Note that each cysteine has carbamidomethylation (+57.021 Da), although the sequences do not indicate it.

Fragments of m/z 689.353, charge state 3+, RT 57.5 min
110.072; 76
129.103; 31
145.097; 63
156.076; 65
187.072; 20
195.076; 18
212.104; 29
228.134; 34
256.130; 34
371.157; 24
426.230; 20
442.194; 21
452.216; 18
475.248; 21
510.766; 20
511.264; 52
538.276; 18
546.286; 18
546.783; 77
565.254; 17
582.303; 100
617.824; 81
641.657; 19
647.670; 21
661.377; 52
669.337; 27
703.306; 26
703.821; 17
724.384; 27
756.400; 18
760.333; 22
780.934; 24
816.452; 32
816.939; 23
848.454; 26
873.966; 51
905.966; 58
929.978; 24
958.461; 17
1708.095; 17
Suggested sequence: (+26)-TQDALQQRPSVLHNTGM(ox)K
ID confidence: less likely
Peak assignments:
| m/z | ion |
|---|---|
| 110.072 | Imm-H |
| 129.103 | y1-H2O |
| 228.134 | a2 |
| 256.130 | b2 |
| 371.157 | b3 |
| 442.194 | b4 |
| 452.216 | y4 |
| 475.248 | b8-H2O(2+) |
| 816.452 | y15-CH4SO(2+) |
| 848.454 | y15(2+) |
| 873.966 | y16-CH4SO(2+) |
| 905.966 | y16(2+) |

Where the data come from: Protein cleavage by trypsin. Fragmentation = HCD.